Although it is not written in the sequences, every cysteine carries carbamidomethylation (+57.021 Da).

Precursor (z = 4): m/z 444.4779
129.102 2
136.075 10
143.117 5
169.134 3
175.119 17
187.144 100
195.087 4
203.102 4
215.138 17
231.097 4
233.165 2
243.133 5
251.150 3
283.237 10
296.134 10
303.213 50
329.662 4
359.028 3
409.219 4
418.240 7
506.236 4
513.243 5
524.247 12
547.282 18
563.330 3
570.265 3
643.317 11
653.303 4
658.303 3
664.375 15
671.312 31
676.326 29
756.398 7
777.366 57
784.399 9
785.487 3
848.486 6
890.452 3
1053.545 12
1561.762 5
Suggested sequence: TITGHLDFITEEDKR
Certainty: 99%
PTMs: none
Chemical formula: C77H123N21O27
Theoretical neutral mass: 1773.8897 Da
Error: -4.1 ppm
Matched intensity: 67%
Bond coverage: 8 of 14
Protein match: MYND-type domain-containing protein (SMACR_05877, A0A8S8ZI91)
Organism: Sordaria macrospora
Measured neutral mass: 1773.882 Da
Order taken from the database: T1-I2, T3-F8
Assigned peaks: 175.119 is y1; 187.144 is a2; 195.087 is internal GH; 203.102 is internal TE-28; 215.138 is b2; 231.097 is internal TE; 251.150 is internal HL; 296.134 is internal TGH; 303.213 is y2; 329.662 is y5-18^2+; 409.219 is internal ITGH; 418.240 is y3; 513.243 is internal HLDF; 547.282 is y4; 676.326 is y5; 777.366 is y6; 890.452 is y7

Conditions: Sample: Sordaria macrospora. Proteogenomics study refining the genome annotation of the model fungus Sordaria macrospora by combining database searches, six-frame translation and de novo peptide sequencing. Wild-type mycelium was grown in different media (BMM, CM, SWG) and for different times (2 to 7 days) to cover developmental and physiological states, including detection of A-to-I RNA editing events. The digest was prepared with trypsin.